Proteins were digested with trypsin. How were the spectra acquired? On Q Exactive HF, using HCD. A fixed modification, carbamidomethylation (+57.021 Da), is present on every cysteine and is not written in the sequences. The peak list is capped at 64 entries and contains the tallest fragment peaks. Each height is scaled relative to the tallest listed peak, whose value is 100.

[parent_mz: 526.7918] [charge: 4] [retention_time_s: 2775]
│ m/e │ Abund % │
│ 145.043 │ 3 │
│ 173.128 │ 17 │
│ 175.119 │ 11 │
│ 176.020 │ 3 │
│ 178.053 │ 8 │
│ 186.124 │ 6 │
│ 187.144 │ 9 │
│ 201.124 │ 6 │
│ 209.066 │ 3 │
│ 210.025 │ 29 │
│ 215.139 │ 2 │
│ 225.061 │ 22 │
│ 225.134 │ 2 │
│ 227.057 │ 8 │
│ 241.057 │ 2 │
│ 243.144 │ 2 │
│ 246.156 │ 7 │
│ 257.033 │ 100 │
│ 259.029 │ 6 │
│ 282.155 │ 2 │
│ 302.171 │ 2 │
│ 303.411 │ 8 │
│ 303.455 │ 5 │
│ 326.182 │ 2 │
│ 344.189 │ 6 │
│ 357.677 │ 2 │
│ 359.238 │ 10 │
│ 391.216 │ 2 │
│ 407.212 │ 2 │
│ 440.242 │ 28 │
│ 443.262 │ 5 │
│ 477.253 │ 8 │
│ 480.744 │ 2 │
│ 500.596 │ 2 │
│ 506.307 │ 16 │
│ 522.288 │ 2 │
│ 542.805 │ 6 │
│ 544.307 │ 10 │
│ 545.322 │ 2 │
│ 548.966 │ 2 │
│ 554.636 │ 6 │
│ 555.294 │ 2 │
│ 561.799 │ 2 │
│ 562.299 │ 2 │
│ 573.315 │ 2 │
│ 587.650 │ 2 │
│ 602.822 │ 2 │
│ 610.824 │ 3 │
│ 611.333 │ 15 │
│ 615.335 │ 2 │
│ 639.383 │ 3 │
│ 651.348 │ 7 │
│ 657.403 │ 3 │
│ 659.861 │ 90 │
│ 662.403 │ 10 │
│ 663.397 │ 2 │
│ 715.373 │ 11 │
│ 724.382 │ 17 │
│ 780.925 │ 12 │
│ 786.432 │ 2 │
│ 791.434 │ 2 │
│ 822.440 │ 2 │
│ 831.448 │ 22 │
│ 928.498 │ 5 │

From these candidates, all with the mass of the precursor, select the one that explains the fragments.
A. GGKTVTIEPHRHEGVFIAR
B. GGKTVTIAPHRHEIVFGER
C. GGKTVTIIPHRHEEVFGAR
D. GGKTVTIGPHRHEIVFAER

The peptide is GGKTVTIEPHRHEGVFIAR (A).

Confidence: very strong, 99%
What each peak is: 173.128 int. TV-CO; 175.119 y1; 186.124 int. GK; 187.144 int. TI-CO; 201.124 int. TV; 215.139 int. TI; 225.134 b3-H2O; 243.144 b3; 246.156 y2; 302.171 int. TVT; 326.182 b4-H2O; 344.189 b4; 359.238 y3; 440.242 y11+++; 443.262 b5; 500.596 b14+++; 506.307 y4; 522.288 precursor-H2O++++; 542.805 y9++; 544.307 b6; 554.636 y14+++; 587.650 y15+++; 602.822 y10-NH3++; 611.333 y10++; 639.383 b7-H2O; 651.348 y11-NH3++; 657.403 b7; 659.861 y11++; 662.403 y6; 715.373 y12-H2O++; 724.382 y12++; 780.925 y13++; 786.432 b8; 791.434 y7; 822.440 y14-H2O++; 831.448 y14++; 928.498 y8